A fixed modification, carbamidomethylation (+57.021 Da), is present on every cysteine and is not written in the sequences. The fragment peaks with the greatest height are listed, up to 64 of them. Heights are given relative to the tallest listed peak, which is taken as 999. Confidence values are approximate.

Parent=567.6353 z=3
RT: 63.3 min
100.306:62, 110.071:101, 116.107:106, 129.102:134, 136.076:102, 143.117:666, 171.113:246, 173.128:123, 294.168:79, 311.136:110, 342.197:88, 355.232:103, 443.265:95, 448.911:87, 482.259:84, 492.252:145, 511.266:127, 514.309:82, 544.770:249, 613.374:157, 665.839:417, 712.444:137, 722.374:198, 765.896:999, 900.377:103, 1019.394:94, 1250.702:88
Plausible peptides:
- GISIK[GG]LQEEERER [0.90]
Calculated monoisotopic mass: 1699.8853 Da
Intensity explained: 56%
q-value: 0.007
Source protein: Small ribosomal subunit protein eS17 (RPS17, P08708)
Taxon: Homo sapiens
Order taken from the database: G1-I2, L6-R13
Ions assigned: y(11)++ = 765.896, a(2)+ = 143.117, y(9)++ = 665.839, y(8)++ = 544.770, b(2)+ = 171.113, y(10)++ = 722.374

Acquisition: Taxonomy: Homo sapiens. Conditions of this sample: strain: HCT116; material: cells; health: colon carcinoma; treatment: untreated; dose: 0 M; time: 0 min; extract: di-Gly peptide enrichment of TUBE-captured ubiquitylated proteins. Cleavage enzyme: trypsin. The mass spectrometer was Q Exactive.